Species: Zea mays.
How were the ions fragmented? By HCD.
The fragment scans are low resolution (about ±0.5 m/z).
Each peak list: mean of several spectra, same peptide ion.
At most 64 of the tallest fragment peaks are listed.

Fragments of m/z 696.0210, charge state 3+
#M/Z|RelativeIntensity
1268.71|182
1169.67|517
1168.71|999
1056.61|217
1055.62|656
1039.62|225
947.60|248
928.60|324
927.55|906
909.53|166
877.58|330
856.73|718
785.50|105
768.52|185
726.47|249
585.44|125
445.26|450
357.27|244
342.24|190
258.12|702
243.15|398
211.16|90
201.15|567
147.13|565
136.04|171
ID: SSTVSDLEVLQC[Carbamidomethyl]LGEHLAK
Confidence: 90%
Mods: carbamidomethylation on C12
Explained intensity: 72%
Bonds covered: 5 of 18
Interpreted peaks: 147.13 = y1, 201.15 = y2-NH3, 258.12 = b3-H2O, 357.27 = b4-H2O, 856.73 = y15²⁺, 909.53 = y8-H2O, 927.55 = y8, 928.60 = y8 iso1, 947.60 = y17-H2O²⁺, 1055.62 = y9, 1056.61 = y9 iso1, 1168.71 = y10, 1169.67 = y10 iso1